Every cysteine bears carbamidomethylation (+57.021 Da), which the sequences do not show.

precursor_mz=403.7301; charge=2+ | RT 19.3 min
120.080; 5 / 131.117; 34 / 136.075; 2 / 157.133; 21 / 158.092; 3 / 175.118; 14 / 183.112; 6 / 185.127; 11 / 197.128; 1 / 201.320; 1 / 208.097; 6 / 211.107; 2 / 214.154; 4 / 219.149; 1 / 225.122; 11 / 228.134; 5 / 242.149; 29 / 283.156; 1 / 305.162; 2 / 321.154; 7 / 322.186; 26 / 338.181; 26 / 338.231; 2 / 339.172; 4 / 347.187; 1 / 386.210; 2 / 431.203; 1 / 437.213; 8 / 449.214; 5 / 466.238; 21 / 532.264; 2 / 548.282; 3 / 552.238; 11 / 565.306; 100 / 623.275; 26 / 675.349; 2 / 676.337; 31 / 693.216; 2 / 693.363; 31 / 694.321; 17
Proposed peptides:
1. IAGVQYR - 0.99
Mods: none | Elemental formula: C36H59N11O10 | Calculated monoisotopic mass: 805.4446 Da | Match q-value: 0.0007 | Protein match: Glycosyltransferase family 92 protein (C08B6.3, Q17815) | Residues: 297-303 | Organism: Caenorhabditis elegans | Observed mass: 805.446 Da
Peak labels: y(1) = 175.118 | y(2) = 338.181 | y(3) = 466.238 | y(4) = 565.306 | y(4)++ = 283.156 | y(6) = 693.363 | y(6)++ = 347.187 | b(2) = 185.127 | b(3) = 242.149 | y(1)-NH3 = 158.092 | y(2)-NH3 = 321.154 | y(3)-NH3 = 449.214 | y(4)-NH3 = 548.282 | y(6)-NH3 = 676.337 | a(2) = 157.133 | a(3) = 214.154 | VQ internal = 228.134 | imm(Y) = 136.075

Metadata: In terms of species, the sample is from Caenorhabditis elegans. Experimental condition: material: embryos; treatment: heat stress (26 °C); extract: GFP-Trap immunoprecipitation. Enzyme used for proteolysis: trypsin. MS2 spectra: HCD, acquired on Orbitrap Exploris 480.